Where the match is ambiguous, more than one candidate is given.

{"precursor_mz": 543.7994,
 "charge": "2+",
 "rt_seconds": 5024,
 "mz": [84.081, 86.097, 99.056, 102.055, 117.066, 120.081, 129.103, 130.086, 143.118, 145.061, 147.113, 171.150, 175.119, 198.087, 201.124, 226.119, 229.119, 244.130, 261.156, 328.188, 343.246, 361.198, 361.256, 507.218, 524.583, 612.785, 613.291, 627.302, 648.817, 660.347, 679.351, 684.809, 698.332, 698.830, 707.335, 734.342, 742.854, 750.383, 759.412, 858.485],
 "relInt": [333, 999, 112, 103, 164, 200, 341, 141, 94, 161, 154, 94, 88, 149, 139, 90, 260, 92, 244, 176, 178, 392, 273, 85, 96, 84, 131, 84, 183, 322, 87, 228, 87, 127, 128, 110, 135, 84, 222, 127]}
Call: LDVVALDWR, confident
Formula: C50H79N13O14
Monoisotopic mass: 1085.5869 Da
Share of listed intensity explained: 37%
Bond coverage: 5 of 8
Interpreted peaks: y1 175.119, y2 361.198, y5 660.347, y6 759.412, y7 858.485, b2 229.119, b3 328.188, a2 201.124, imm. L/I 86.097

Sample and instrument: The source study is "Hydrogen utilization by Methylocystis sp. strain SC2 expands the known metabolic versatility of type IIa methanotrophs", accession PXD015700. The specimen is from Methylocystis hydrogenophila. Sample details: strain: SC2; material: cells. Enzyme: trypsin. For these measurements the instrument was Q Exactive.